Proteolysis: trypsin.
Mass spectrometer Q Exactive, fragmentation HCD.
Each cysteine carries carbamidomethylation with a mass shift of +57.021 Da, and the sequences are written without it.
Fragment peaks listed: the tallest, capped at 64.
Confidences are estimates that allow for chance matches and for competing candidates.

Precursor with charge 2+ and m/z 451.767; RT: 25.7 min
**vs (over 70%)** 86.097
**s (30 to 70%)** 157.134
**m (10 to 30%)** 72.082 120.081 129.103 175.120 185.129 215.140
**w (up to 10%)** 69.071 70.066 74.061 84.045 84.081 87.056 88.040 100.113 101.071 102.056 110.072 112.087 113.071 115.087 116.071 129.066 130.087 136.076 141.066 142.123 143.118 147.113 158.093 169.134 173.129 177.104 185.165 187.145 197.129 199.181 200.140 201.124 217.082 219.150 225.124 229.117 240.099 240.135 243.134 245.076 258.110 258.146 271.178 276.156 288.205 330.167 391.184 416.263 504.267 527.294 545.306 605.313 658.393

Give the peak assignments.
imm. T 74.061; imm. E-H2O 84.045; imm. K-NH3 84.081; imm. L/I 86.097; imm. D 88.040; imm. E 102.056; y1-H2O 129.103; y1-NH3 130.087; y1 147.113; a2 157.134; b2 185.129; internal LT-CO 187.145; internal LT-H2O 197.129; internal ID-CO 201.124; internal LT 215.140; internal DE-CO 217.082; internal ID 229.117; internal DE 245.076; y2-H2O 258.146; y2 276.156; internal TID 330.167; y3 391.184; y4 504.267; y5 605.313

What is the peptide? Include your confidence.
- ALLTIDEK (prob. 99%)

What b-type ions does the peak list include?
b2.

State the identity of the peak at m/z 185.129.
Assignment for m/z 185.129: b2, i.e. the first 2 residues (AL), charge 1+.

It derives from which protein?
Alpha-1-antiproteinase S (P22325, Cavia porcellus), residues 347 to 354 (other genes whose proteins hold it: 2).